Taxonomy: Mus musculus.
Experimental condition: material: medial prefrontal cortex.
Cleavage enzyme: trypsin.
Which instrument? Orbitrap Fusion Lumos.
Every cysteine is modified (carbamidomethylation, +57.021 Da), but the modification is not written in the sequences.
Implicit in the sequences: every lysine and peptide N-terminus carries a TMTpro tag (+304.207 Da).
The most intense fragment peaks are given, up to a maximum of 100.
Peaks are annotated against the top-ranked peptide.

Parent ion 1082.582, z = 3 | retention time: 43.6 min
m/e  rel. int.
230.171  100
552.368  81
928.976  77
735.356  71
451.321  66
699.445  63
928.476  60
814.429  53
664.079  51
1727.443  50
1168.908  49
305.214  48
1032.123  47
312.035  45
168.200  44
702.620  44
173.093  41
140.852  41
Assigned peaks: 305.214 (cleaved tag) | 451.321 (y1) | 552.368 (y2) | 699.445 (y3) | 735.356 (b4) | 814.429 (b9++) | 928.476 (b11++) | 928.976 (b11++ 13C)
Best candidate: DGEEPAKEYNNIYSTNIFTK 0.90
Mods: only the fixed ones
Monoisotopic mass: 3244.7074 Da
Share of listed intensity explained: 50%
Bond coverage: 6 of 19
Order not shown by the fragments: D1-E4, P5-Y9, I12-I17